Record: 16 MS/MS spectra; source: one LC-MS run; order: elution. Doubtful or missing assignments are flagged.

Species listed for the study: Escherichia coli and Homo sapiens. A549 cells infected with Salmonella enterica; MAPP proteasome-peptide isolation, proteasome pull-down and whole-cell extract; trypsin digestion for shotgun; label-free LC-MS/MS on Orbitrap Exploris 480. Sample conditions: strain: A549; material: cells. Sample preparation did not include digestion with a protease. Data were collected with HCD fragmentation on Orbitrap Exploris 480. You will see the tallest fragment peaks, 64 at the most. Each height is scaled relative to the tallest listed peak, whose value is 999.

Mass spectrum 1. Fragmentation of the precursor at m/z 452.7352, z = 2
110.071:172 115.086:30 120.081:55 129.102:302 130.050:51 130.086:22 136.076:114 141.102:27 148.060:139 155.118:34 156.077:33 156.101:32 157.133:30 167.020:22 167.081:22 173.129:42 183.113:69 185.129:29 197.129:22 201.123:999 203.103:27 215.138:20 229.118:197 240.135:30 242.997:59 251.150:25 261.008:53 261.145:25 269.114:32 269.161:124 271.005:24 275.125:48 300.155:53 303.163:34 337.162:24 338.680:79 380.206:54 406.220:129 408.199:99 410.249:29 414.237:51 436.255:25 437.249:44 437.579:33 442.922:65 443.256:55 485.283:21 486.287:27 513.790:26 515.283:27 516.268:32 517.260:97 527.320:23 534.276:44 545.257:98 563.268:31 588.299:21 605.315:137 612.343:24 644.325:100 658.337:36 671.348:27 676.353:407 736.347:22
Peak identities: {"y2": 269.161, "y3": 406.220, "y4": 534.276, "y5": 605.315, "y5^2": 303.163, "y6": 676.353, "y6^2": 338.680, "b2": 229.118, "b3": 300.155, "y2-18": 251.150, "y4-18": 516.268, "a2": 201.123, "internal-IA-28": 157.133, "internal-IA": 185.129, "internal-HH": 275.125, "internal-AQH": 337.162, "internal-AAQH": 408.199, "imm. H": 110.071}
Proposed peptides:
#1 DIAAQHHL: 90%

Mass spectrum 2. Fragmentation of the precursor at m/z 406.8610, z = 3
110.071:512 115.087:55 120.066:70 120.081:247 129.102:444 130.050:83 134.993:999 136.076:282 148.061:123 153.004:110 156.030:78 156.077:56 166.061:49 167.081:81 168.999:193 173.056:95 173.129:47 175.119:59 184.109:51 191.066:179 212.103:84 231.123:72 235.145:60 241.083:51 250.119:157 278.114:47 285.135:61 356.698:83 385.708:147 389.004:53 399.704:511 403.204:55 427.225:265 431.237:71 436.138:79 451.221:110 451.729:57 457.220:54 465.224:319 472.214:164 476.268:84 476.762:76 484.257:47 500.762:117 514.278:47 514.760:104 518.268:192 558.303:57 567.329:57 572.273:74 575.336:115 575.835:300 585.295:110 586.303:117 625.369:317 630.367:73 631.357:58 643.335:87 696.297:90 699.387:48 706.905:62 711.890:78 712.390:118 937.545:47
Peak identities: {"y2": 191.066, "b5": 514.278, "b7^2": 399.704, "b8^2": 465.224, "b9^2": 514.760, "b10^2": 572.273, "y2-18": 173.056, "b3-18^2": 156.077, "b6-18": 643.335, "imm. H": 110.071, "imm. F": 120.081}
Proposed peptides:
#1 DRGGKFHMVDG: 95%

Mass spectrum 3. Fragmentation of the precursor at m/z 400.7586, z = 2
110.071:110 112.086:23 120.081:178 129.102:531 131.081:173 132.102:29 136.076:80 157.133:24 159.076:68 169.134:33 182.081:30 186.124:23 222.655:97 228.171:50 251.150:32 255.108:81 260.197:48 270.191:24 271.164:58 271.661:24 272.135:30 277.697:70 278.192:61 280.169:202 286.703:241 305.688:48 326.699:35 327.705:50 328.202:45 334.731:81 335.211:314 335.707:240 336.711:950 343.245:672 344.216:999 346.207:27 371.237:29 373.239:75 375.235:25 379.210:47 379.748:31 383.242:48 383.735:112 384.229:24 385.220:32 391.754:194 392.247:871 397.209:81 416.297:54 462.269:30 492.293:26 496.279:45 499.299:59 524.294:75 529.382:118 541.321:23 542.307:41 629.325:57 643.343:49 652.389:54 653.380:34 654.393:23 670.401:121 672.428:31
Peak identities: {"y1": 132.102, "y2": 260.197, "y3": 416.297, "y6^2": 336.711, "b3": 328.202, "b4": 385.220, "b5": 541.321, "b5^2": 271.164, "b6^2": 335.211, "b5-17": 524.294, "b6-17": 652.389, "b6-17^2": 326.699, "precursor-18^2": 391.754, "precursor-17^2": 392.247, "imm. R-17": 112.086}
Proposed peptides:
#1 KAQGRKL: 50%
#2 KQGARKL: 10%

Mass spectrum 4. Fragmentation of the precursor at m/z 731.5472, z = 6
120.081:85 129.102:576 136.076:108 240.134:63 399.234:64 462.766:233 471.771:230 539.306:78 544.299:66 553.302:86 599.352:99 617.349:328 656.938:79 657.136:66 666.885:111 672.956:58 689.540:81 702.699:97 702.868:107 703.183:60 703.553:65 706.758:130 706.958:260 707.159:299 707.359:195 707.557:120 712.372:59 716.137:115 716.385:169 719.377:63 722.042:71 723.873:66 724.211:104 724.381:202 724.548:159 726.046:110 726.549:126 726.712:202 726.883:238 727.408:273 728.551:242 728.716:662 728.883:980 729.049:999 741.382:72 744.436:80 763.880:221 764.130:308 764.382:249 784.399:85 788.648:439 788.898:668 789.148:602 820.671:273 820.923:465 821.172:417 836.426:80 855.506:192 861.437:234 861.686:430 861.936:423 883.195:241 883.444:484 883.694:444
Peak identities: nothing assigned
Proposed peptides: no peptide assigned

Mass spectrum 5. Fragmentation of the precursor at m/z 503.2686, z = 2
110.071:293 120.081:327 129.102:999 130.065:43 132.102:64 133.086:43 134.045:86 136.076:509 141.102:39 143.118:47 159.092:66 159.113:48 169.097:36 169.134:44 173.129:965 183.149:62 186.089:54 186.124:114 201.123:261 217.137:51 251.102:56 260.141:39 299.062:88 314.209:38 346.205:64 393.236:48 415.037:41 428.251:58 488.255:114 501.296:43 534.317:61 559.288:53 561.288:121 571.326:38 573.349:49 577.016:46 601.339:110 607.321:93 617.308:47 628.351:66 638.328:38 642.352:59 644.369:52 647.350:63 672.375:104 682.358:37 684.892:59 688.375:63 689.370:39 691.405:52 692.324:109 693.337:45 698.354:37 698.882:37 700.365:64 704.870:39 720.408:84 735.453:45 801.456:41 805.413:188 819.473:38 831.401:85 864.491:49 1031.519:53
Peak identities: {"y1": 134.045, "y5": 561.288, "y6": 692.324, "y7": 805.413, "b2": 201.123, "b3": 314.209, "b5": 573.349, "b6": 688.375, "b7": 801.456, "a2": 173.129, "internal-KDLA": 428.251, "internal-LMKD": 488.255}
Proposed peptides:
#1 SILMKDLAD: 98%

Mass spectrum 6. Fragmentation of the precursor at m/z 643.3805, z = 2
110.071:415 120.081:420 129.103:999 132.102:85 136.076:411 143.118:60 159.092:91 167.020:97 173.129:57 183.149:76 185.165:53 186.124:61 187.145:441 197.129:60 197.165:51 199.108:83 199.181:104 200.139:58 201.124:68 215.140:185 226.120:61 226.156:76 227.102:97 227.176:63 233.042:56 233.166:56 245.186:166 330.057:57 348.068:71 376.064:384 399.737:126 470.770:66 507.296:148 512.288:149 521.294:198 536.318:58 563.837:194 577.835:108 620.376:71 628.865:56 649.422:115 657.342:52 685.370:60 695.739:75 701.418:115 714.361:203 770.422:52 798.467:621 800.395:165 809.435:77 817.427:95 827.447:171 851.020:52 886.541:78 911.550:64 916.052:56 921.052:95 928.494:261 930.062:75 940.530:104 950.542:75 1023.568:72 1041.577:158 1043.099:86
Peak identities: {"y1": 132.102, "y2": 245.186, "y10^2": 536.318, "b2": 215.140, "b7": 685.370, "b8": 800.395, "b9": 928.494, "b10": 1041.577, "b10^2": 521.294, "b11^2": 577.835, "y2-18": 227.176, "b2-18": 197.129, "b10-18": 1023.568, "b10-18^2": 512.288, "a2": 187.145, "internal-PKGMDK": 657.342}
Proposed peptides:
#1 TLGPKGMDKILL: 95%

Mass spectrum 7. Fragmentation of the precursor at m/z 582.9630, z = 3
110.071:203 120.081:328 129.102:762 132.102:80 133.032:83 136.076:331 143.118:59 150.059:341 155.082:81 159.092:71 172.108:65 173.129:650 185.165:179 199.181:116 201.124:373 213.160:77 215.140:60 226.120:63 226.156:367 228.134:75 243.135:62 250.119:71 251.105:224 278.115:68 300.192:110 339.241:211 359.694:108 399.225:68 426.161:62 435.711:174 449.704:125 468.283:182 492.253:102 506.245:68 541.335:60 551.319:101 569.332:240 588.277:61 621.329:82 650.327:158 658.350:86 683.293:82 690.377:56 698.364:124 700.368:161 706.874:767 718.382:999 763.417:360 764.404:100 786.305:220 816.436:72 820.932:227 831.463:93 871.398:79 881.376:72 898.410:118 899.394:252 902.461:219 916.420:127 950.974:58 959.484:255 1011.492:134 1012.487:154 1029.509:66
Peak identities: nothing assigned
Proposed peptides: not identified

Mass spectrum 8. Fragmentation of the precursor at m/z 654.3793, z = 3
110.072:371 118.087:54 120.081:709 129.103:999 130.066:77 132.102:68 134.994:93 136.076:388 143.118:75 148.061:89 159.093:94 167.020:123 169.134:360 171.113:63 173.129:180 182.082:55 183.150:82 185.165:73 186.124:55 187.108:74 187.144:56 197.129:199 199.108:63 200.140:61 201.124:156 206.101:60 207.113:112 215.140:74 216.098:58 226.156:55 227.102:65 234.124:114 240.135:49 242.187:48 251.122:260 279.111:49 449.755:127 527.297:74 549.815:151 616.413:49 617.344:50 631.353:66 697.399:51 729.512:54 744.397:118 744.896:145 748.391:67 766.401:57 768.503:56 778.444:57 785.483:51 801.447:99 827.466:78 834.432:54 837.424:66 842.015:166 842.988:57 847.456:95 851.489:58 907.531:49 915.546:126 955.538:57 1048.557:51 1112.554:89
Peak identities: {"y1": 148.061, "y5": 616.413, "y15^2": 842.015, "y16^2": 915.546, "b2": 279.111, "b6": 748.391, "b7": 847.456, "b16^2": 907.531, "a2": 251.122, "imm. F": 120.081}
Proposed peptides:
#1 MFEARLVQGSILKKVLE: 75%

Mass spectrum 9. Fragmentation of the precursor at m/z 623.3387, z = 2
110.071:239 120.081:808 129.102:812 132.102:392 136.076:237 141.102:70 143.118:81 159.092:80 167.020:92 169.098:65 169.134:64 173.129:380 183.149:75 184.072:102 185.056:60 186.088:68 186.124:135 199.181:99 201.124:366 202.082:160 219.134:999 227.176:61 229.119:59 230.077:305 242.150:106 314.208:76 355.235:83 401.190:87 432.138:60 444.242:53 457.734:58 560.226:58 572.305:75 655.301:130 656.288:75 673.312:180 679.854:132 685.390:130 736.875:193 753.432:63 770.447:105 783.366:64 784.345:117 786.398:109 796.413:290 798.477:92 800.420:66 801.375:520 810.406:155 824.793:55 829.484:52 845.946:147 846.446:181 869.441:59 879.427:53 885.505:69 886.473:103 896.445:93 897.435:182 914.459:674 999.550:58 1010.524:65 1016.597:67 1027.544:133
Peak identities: {"y1": 132.102, "y2": 219.134, "b7": 685.390, "b8": 800.420, "b9": 914.459, "b9^2": 457.734, "b10": 1027.544, "y2-18": 201.124, "y3-18": 314.208, "b9-18": 896.445, "b9-17": 897.435, "b10-17": 1010.524, "a10": 999.550, "internal-AVA": 242.150, "internal-AVAL": 355.235}
Proposed peptides:
#1 KAVALDSDNISL: 90%
Looks chimeric with: NDSDKLQLLSL, charge 2, m/z 623.34; its peaks: b2 230.077, b4 432.138, b6 673.312, b7 801.375, y9 1016.597

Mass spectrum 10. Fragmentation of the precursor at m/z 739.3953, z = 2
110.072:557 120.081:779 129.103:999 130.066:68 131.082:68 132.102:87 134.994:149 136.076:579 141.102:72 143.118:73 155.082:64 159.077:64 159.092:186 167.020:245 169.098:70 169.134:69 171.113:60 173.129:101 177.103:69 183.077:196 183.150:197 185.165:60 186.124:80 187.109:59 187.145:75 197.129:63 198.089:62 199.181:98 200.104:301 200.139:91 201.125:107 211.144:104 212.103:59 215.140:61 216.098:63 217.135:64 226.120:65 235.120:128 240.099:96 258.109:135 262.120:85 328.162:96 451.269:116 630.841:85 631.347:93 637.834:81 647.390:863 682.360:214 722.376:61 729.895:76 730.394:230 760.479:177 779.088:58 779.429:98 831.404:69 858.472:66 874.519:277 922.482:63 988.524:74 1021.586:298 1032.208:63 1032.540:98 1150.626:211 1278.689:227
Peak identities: {"y1": 132.102, "y3": 451.269, "y5": 647.390, "y6": 760.479, "y7": 874.519, "y8": 1021.586, "y9": 1150.626, "y10": 1278.689, "b2": 200.104, "b3": 328.162, "b7": 831.404, "y10-18^2": 630.841, "b2-17": 183.077, "precursor-18^2": 730.394, "internal-PV-28": 169.134, "internal-LP-28": 183.150, "internal-PV": 197.129, "internal-LP": 211.144, "internal-QE-18": 240.099, "internal-QE": 258.109, "internal-FN": 262.120, "imm. F": 120.081, "imm. Y": 136.076, "y10-18^2 iso1": 631.347}
Proposed peptides:
#1 AQQEFNLPVRYL: 99%

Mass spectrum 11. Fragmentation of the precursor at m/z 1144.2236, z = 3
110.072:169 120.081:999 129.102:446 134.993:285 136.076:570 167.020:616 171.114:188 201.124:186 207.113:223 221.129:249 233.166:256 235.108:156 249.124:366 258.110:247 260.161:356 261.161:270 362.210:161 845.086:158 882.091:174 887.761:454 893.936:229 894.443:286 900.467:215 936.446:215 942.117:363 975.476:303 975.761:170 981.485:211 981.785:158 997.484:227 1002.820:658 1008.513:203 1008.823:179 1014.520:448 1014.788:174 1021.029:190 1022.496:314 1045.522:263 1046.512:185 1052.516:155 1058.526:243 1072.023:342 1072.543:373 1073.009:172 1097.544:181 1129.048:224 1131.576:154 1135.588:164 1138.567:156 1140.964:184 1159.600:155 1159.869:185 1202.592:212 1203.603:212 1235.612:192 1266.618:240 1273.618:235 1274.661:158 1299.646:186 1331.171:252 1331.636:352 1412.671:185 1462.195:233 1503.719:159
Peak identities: nothing assigned
Proposed peptides: no peptide assigned

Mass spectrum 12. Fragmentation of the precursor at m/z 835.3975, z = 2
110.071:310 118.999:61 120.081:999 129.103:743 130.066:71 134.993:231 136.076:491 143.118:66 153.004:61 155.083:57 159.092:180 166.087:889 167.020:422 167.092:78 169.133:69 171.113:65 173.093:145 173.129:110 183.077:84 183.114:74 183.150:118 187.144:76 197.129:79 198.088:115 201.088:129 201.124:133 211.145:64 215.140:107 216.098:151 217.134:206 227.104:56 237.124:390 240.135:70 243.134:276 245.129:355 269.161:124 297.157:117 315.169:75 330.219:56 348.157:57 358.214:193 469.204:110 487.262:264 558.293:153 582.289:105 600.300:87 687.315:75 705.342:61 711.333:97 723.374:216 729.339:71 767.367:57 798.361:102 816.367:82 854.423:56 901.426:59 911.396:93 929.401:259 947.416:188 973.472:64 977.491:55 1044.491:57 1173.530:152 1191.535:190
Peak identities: {"y1": 166.087, "y2": 237.124, "y6": 723.374, "y7": 854.423, "b3": 216.098, "b4": 315.169, "b7": 600.300, "b8": 729.339, "b9": 816.367, "b10": 947.416, "b12": 1191.535, "y3-18": 348.157, "b3-18": 198.088, "b4-18": 297.157, "b6-18": 469.204, "b7-18": 582.289, "b8-18": 711.333, "b9-18": 798.361, "b10-18": 929.401, "b12-18": 1173.530, "internal-EA-28": 173.093, "internal-TV-28": 173.129, "internal-EA-18": 183.077, "internal-TV-18": 183.114, "internal-EA": 201.088, "internal-TV": 201.124, "internal-IE-28": 215.140, "internal-PF-28": 217.134, "internal-IE": 243.134, "internal-PF": 245.129, "internal-PFI": 358.214, "internal-PFIEA": 558.293, "imm. F": 120.081}
Proposed peptides:
#1 GGTVGDIESMPFIEAF: 90%

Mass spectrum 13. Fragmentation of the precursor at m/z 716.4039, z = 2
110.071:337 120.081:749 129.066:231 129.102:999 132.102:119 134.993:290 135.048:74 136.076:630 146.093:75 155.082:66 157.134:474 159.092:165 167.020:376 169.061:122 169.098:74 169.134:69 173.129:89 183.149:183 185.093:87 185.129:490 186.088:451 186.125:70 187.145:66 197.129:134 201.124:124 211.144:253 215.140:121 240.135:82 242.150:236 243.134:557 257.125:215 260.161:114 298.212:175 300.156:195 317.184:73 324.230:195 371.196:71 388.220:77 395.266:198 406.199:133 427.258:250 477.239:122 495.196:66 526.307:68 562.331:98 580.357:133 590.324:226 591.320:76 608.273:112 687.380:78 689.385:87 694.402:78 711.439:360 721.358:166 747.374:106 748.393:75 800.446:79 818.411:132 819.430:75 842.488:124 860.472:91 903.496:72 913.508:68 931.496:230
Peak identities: {"y1": 132.102, "y2": 260.161, "y3": 317.184, "y4": 388.220, "y7": 711.439, "y8": 842.488, "b2": 185.129, "b3": 298.212, "b4": 427.258, "b5": 590.324, "b6": 721.358, "b7": 818.411, "b8": 931.496, "y2-18": 242.150, "y2-17": 243.134, "y3-17": 300.156, "y4-17": 371.196, "y7-17": 694.402, "a2": 157.134, "internal-AGQ": 257.125, "internal-PLL": 324.230, "internal-PLLA": 395.266, "internal-IEY": 406.199, "imm. Y": 136.076}
Proposed peptides:
#1 AIIEYMPLLAGQL: 90%

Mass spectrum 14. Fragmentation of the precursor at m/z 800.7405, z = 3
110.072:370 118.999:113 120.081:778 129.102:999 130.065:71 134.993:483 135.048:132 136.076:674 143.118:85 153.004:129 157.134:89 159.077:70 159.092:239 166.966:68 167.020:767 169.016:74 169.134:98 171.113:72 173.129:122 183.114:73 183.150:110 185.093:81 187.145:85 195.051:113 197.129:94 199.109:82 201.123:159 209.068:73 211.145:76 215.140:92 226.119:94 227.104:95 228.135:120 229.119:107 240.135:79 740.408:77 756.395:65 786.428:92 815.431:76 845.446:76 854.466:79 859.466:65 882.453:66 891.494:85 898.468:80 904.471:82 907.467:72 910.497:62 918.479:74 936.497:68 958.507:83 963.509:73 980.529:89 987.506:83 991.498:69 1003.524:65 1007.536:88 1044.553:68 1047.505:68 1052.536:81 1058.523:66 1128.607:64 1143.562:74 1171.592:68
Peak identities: nothing assigned
Proposed peptides: no peptide assigned

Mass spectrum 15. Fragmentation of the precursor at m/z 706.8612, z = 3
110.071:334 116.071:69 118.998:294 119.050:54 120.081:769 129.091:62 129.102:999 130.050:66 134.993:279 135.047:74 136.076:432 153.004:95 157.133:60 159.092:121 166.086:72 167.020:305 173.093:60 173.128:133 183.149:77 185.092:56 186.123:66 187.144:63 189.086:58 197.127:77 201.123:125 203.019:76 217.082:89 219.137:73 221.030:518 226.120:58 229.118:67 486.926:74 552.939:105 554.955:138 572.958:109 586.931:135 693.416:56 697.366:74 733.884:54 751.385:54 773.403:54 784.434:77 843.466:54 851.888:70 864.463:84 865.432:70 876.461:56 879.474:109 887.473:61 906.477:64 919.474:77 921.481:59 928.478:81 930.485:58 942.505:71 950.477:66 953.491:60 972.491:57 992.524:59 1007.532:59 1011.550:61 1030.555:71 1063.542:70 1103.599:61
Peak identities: nothing assigned
Proposed peptides: no peptide assigned

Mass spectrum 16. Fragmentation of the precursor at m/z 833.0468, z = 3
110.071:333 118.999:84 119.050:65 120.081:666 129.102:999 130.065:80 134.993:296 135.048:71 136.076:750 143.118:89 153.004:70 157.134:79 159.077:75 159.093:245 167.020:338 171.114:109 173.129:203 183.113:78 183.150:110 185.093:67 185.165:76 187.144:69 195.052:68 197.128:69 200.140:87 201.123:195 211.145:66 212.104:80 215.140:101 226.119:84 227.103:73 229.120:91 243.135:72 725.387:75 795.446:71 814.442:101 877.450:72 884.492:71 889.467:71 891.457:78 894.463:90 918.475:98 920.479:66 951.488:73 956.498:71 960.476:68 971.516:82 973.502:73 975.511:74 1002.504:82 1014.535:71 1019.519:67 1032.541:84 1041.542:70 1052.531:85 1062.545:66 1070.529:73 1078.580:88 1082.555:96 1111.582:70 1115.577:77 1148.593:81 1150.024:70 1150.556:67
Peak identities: nothing assigned
Proposed peptides: no peptide assigned